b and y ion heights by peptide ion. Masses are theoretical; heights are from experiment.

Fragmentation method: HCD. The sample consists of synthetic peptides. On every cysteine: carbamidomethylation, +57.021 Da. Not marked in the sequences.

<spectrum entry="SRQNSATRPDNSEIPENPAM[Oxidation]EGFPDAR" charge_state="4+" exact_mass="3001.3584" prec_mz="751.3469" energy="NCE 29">
<mz>175.119 246.156 458.236 469.705 553.750 557.273 605.304 662.326 665.316 722.332 723.820 745.359 778.874 780.362 791.368 891.922 938.404 948.943 1032.988 1106.494 1106.506</mz>
<i>6 25 28 5 36 14 8 30 6 33 12 11 91 7 28 27 35 100 12 10 10</i>
<assignment>"y(1)" "y(2)" "y(4)" "y(8)²⁺" "y(10)²⁺" "b(10)²⁺" "y(5)" "y(6)" "b(18)³⁺" "b(13)²⁺" "y(13)²⁺" "b(7)" "b(14)²⁺" "y(14)²⁺" "y(7)" "b(16)²⁺" "y(8)" "b(17)²⁺" "b(19)²⁺" "y(10)" "b(20)²⁺"</assignment>
</spectrum>

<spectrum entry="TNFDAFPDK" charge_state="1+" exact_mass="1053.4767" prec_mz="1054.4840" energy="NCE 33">
<mz>147.113 216.098 262.140 359.193 363.166 478.193 506.261 549.230 577.298 692.325 696.299 839.393</mz>
<i>12 25 18 100 8 18 28 20 9 5 4 4</i>
<assignment>"y(1)" "b(2)" "y(2)" "y(3)" "b(3)" "b(4)" "y(4)" "b(5)" "y(5)" "y(6)" "b(6)" "y(7)"</assignment>
</spectrum>

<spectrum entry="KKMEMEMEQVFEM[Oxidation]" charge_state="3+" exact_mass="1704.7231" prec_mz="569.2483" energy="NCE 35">
<mz>129.102 166.053 257.197 295.096 324.664 388.238 442.164 454.706 517.280 519.227 583.256 632.790 648.321 706.325 777.363 908.404 1037.446 1165.505 1264.573</mz>
<i>50 100 4 14 1 2 8 3 5 6 15 6 5 1 8 3 4 5 2</i>
<assignment>"b(2)²⁺" "y(1)" "b(2)" "y(2)" "b(5)²⁺" "b(3)" "y(3)" "b(7)²⁺" "b(4)" "b(8)²⁺" "b(9)²⁺" "b(10)²⁺" "b(5)" "b(11)²⁺" "b(6)" "b(7)" "b(8)" "b(9)" "b(10)"</assignment>
</spectrum>

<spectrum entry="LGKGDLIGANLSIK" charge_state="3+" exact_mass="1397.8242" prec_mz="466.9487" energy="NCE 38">
<mz>147.113 171.113 236.132 260.197 299.208 347.229 356.229 460.313 471.256 574.356 584.340 645.393 697.424 702.414 754.446 815.499 825.483</mz>
<i>31 7 4 21 8 43 5 15 54 26 99 12 2 100 3 2 1</i>
<assignment>"y(1)" "b(2)" "b(5)²⁺" "y(2)" "b(3)" "y(3)" "b(4)" "y(4)" "b(5)" "y(5)" "b(6)" "y(6)" "b(7)" "y(7)" "b(8)" "y(8)" "b(9)"</assignment>
</spectrum>

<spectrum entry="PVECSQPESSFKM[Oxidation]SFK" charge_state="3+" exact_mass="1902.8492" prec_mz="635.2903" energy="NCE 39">
<mz>147.113 197.128 294.181 326.171 381.213 486.202 489.242 528.249 573.234 602.289 656.344 701.292 803.412 890.444 977.476 1106.519 1203.571</mz>
<i>64 100 20 73 21 43 10 25 21 16 17 30 17 16 28 10 44</i>
<assignment>"y(1)" "b(2)" "y(2)" "b(3)" "y(3)" "b(4)" "y(8)²⁺" "y(4)" "b(5)" "y(10)²⁺" "y(5)" "b(6)" "y(6)" "y(7)" "y(8)" "y(9)" "y(10)"</assignment>
</spectrum>

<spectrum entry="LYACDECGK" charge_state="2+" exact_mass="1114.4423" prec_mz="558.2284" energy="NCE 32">
<mz>147.113 204.134 277.155 348.192 364.165 384.636 420.155 493.208 501.686 608.234 768.265 839.302 1002.366</mz>
<i>2 4 23 3 18 4 2 10 4 16 31 100 24</i>
<assignment>"y(1)" "y(2)" "b(2)" "b(3)" "y(3)" "y(6)²⁺" "y(7)²⁺" "y(4)" "y(8)²⁺" "y(5)" "y(6)" "y(7)" "y(8)"</assignment>
</spectrum>

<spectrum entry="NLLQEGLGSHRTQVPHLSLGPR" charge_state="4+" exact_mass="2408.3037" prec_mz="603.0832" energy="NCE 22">
<mz>228.134 329.193 341.218 438.756 442.277 469.277 499.951 528.962 529.309 547.969 589.980 598.320 603.323 604.671 627.674 642.393 647.685 653.847 656.685 690.371 713.387 728.066 765.761 876.505 971.024</mz>
<i>5 1 3 1 1 1 1 1 1 1 1 1 100 3 1 1 4 1 1 11 1 17 1 1 1</i>
<assignment>"b(2)" "y(3)" "b(3)" "y(8)²⁺" "y(4)" "b(4)" "y(13)³⁺" "y(14)³⁺" "y(5)" "y(15)³⁺" "b(16)³⁺" "b(5)" "b(11)²⁺" "y(17)³⁺" "b(17)³⁺" "y(6)" "y(18)³⁺" "b(12)²⁺" "b(18)³⁺" "y(19)³⁺" "b(20)³⁺" "y(20)³⁺" "y(21)³⁺" "y(8)" "y(18)²⁺"</assignment>
</spectrum>

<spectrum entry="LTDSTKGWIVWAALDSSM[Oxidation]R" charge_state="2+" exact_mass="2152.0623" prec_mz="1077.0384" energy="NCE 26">
<mz>175.119 496.218 611.245 646.341 703.362 724.329 795.367 866.404 889.441 912.459 969.973 1002.525 1052.483 1101.594 1151.551 1264.635 1287.673 1507.736</mz>
<i>14 59 15 21 22 19 47 49 54 53 13 81 100 64 68 60 37 48</i>
<assignment>"y(1)" "y(4)" "y(5)" "b(6)" "b(7)" "y(6)" "y(7)" "y(8)" "b(8)" "y(16)²⁺" "y(17)²⁺" "b(9)" "y(9)" "b(10)" "y(10)" "y(11)" "b(11)" "y(13)"</assignment>
</spectrum>